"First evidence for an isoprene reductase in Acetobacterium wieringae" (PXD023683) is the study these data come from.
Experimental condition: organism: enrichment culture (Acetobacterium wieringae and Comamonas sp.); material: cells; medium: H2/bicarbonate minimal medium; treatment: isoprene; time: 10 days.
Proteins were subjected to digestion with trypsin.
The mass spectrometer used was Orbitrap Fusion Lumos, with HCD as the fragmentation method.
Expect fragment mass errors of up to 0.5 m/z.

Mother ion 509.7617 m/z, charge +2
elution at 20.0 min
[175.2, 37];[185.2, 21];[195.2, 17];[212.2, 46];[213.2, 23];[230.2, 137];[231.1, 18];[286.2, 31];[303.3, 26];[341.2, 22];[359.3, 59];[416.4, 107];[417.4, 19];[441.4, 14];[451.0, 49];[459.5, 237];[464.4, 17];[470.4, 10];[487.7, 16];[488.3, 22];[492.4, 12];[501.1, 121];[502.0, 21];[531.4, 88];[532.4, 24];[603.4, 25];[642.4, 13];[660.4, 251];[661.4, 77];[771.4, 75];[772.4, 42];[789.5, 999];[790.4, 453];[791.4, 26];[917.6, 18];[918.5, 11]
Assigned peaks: y1 (175.2) | b2-H2O (212.2) | b2 (230.2) | y2-NH3 (286.2) | y2 (303.3) | b3-H2O (341.2) | b3 (359.3) | y3 (416.4) | y3 isotope (417.4) | y7++ (459.5) | b4 (488.3) | parent-H2O++ (501.1) | y4 (531.4) | y4 isotope (532.4) | b5 (603.4) | y5-H2O (642.4) | y5 (660.4) | y5 isotope (661.4) | y6-H2O (771.4) | y6 (789.5) | y6 isotope (790.4)
Peptide: TKEEDIQR - 99%
Modified residues: none
Chemical formula: C41H71N13O17
Precursor mass error: -0.2 ppm
Cleavages seen: 7 of 7
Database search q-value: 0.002
Neutral mass: 1017.509 Da